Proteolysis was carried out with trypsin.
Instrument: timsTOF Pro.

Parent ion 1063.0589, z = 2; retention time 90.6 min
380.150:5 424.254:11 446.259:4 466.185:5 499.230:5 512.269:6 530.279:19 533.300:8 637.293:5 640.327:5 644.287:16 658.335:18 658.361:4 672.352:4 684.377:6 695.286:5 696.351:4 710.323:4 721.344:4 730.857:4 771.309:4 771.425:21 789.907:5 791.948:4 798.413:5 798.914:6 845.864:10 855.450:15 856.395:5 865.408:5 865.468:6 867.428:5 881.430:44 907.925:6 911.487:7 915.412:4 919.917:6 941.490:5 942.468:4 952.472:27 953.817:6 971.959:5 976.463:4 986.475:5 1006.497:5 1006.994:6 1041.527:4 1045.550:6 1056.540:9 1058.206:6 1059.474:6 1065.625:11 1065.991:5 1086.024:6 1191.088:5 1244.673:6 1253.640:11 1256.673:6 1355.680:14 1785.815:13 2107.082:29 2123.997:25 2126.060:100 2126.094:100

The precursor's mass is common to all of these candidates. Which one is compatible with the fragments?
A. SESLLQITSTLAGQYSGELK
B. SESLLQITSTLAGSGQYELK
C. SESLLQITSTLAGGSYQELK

A, that is, SESLLQITSTLAGQYSGELK. Matching b and y ions: 12 for A, 9 for B and 9 for C.

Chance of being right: 99%
Annotation:
446.259,y_4
533.300,y_5
696.351,y_6
881.430,y_8
952.472,y_9
1253.640,y_12
798.413,y_15^2
911.487,y_17^2
530.279,b_5
658.335,b_6
771.425,b_7
1244.673,b_12
789.907,y_15-NH3^2
512.269,b_5-H2O
640.327,b_6-H2O
855.450,b_8-NH3
941.490,b_9-H2O
942.468,b_9-NH3
798.914,y_15^2 13C